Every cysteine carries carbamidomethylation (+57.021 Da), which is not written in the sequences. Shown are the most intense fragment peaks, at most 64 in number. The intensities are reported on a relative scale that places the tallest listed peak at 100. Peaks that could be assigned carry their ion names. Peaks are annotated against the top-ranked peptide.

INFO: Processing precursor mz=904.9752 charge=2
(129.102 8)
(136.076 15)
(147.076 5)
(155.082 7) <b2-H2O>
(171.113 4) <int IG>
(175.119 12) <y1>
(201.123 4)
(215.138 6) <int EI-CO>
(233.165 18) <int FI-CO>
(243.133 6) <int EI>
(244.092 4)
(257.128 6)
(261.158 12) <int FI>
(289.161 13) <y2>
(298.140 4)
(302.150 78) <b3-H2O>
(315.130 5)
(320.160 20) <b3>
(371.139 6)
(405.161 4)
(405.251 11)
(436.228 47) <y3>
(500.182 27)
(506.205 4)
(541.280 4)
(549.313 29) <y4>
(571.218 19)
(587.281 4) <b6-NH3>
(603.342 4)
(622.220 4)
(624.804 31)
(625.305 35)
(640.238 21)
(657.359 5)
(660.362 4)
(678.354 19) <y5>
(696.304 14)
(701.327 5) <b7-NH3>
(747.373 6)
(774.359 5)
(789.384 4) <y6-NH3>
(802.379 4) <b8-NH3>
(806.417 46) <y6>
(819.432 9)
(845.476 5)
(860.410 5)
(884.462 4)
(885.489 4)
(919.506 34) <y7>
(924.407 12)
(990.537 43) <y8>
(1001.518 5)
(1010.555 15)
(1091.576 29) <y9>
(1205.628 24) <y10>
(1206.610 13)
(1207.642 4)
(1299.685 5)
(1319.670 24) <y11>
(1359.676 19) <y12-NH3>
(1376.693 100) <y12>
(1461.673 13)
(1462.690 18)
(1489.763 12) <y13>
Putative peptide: ATFIGNNTAIQEIFNR
Match probability: 90%
Other contenders: nothing close
Elemental formula: C80H125N23O25; Precursor mass error: +7.8 ppm; Bonds covered: 13 of 15; Protein: Tubulin beta-1 chain (TUBB1, Q9H4B7); Residues: 365-380; Residues whose order the peaks leave open: A1-F3

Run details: The sample is from Homo sapiens. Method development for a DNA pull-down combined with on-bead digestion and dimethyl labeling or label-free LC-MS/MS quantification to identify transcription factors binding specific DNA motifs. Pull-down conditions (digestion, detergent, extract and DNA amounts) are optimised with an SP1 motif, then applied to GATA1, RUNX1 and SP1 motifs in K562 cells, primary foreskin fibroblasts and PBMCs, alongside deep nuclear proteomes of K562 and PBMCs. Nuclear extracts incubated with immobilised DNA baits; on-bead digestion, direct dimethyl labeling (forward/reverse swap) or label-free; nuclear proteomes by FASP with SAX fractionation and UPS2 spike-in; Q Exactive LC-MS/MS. Conditions of this sample: material: peripheral blood mononuclear cell nuclear extract; treatment: none (nuclear proteome); extract: nuclear extract, FASP digest; method: label-free, UPS2 spike-in. Tandem mass spectra were obtained by HCD.